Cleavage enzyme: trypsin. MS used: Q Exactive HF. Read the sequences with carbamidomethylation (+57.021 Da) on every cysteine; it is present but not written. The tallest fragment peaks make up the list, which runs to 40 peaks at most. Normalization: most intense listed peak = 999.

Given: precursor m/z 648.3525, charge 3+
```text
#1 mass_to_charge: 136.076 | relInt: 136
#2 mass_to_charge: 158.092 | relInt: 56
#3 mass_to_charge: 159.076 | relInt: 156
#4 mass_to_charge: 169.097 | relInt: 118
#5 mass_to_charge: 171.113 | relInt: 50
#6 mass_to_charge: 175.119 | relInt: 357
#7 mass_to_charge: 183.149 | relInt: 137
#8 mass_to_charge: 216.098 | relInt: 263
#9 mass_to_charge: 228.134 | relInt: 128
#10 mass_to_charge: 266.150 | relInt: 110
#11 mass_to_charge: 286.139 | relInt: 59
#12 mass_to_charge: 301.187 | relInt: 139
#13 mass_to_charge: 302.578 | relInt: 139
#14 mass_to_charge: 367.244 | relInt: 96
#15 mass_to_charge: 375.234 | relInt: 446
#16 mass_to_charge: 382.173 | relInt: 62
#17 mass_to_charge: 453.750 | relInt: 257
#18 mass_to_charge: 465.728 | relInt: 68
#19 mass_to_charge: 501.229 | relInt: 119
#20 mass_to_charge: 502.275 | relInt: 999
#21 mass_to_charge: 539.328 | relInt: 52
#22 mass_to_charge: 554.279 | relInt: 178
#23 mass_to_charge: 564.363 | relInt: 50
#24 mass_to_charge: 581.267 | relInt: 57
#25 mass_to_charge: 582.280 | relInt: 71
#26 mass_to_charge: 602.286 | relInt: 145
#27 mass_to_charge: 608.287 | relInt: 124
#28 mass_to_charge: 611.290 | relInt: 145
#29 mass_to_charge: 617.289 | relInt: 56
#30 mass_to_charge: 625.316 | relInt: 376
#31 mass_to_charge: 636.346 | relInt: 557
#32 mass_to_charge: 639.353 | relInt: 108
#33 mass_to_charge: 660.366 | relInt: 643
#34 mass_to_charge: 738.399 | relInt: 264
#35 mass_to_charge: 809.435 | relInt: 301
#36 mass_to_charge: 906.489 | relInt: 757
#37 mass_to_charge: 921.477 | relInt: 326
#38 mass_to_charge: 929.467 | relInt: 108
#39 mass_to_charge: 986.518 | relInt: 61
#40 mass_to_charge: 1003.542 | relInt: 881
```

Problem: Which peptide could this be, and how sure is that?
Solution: {"TGGLGDVLGGLPPALAANGHR": "high, 99%"}

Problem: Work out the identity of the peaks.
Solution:
mz,ion
175.12,y1
554.28,y5
625.32,y6
738.40,y7
809.44,y8
906.49,y9
453.75,y9(2+)
1003.54,y10
502.28,y10(2+)
159.08,b2
216.10,b3
501.23,b6
158.09,y1-NH3
608.29,y6-NH3
986.52,y10-NH3
169.10,internal PA
171.11,internal GL
228.13,internal GGL
266.15,internal PPA
286.14,internal LGD